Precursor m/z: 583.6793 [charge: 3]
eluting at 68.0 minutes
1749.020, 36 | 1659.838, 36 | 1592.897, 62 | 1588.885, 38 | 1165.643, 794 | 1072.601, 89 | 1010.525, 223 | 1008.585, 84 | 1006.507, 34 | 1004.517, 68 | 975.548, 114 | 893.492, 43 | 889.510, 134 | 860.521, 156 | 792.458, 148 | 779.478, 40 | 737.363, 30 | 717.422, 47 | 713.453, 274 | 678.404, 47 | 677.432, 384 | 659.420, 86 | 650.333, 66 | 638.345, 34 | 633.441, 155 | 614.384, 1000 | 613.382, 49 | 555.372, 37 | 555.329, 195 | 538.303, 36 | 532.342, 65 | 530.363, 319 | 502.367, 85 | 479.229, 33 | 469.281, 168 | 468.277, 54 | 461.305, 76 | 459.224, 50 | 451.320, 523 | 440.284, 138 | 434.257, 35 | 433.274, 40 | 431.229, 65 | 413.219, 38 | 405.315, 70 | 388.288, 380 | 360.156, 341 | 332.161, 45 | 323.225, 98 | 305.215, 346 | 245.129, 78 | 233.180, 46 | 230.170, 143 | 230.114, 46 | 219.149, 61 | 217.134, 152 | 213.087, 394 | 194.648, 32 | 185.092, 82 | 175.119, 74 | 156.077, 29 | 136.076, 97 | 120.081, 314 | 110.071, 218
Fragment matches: {"451.320": "y1", "614.384": "y2", "713.453": "y3", "860.521": "y4", "975.548": "y5", "1072.601": "y6", "530.363": "b2", "677.432": "b3", "889.510": "b5", "659.420": "b3-H2O", "405.315": "a1", "502.367": "a2", "1749.020": "p", "360.156": "int. FPD", "459.224": "int. PDFV", "120.081": "immonium F", "136.076": "immonium Y", "305.215": "whole tag"}
Putative peptide: K[+304.2071]PFPDFVYK[+304.2071] (prob. 0.95)
Modifications: a TMTpro tag on K1 and a TMTpro tag on K9
Monoisotopic mass: 1748.0158 Da
Bond coverage: 7 of 8
Protein's organism: Rattus norvegicus
Observed mass: 1748.016 Da
Stretches of unproven order: K1-P2

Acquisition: The sample originates from Rattus norvegicus. Recorded for this sample: material: hippocampus; time: young adult (8 weeks old at start); tmt mix: ethanol gavage and water gavage rats; fraction: 12. Proteins were subjected to digestion with trypsin. Which instrument? Q Exactive HF.